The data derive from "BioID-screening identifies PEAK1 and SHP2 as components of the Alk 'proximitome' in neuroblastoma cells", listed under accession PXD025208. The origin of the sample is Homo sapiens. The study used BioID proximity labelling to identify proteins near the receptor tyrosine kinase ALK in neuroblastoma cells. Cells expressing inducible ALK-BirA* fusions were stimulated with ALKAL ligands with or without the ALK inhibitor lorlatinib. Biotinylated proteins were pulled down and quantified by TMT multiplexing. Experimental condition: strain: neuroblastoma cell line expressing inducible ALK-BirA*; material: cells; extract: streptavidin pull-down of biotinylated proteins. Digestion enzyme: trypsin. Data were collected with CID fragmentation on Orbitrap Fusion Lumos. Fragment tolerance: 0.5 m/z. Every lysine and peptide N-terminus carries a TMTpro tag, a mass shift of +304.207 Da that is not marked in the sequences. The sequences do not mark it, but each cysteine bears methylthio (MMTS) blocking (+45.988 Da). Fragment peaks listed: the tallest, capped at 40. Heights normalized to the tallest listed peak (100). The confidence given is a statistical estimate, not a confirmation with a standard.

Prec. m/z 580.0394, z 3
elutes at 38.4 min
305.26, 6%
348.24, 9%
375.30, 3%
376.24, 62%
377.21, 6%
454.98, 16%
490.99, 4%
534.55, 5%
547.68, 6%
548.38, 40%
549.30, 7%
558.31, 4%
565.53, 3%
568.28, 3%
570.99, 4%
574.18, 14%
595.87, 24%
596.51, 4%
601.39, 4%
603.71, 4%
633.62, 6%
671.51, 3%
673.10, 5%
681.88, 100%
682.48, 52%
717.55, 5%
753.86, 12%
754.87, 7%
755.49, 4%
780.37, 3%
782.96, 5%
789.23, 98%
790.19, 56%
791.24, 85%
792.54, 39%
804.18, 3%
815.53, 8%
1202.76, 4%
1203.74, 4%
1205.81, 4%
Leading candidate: APPTSKPK, 0.99
PTMs: only the fixed ones | Formula: C61[13C]21H139N13[15N]6O20 | Share of listed intensity explained: 41% | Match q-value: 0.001 | Organism: Homo sapiens
Labelled peaks: 548.38 (y2), 490.99 (y3^2), 534.55 (y4^2), 633.62 (y6^2), 681.88 (y7^2), 454.98 (y7^3), 376.24 (b1), 671.51 (b4), 595.87 (b6^2), 673.10 (y7-H2O^2), 348.24 (a1), 574.18 (precursor-H2O^3), 377.21 (b1 isotope), 549.30 (y2 isotope)